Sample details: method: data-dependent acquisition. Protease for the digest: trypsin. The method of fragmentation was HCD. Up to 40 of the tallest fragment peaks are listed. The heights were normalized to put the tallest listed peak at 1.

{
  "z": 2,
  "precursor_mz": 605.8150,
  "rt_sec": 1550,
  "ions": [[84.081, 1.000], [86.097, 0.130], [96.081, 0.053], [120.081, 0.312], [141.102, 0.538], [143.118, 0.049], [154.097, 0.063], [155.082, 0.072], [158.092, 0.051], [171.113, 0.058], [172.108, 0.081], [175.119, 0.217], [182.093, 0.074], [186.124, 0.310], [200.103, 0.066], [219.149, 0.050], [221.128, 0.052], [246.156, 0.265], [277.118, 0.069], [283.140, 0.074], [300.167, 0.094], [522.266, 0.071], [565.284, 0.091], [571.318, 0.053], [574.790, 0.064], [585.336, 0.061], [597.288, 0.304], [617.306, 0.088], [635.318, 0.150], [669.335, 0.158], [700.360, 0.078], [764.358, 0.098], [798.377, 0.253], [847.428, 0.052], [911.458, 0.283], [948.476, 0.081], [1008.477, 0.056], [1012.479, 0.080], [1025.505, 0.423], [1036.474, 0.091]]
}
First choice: [Carbamidomethyl]-KNIEFFEAR
Reliability: uncertain, 50%
Other candidates: K[Carbamidomethyl]NIEFFEAR - uncertain, 40%
Measured neutral mass: 1209.615 Da
Fragment ions under the best match: 84.081 imm. K-NH3, 86.097 imm. L/I, 120.081 imm. F, 158.092 y1-NH3, 175.119 y1, 186.124 b1, 246.156 y2, 277.118 internal EF, 283.140 b2-NH3, 300.167 b2, 522.266 y4, 669.335 y5, 798.377 y6, 911.458 y7, 1008.477 y8-NH3, 1025.505 y8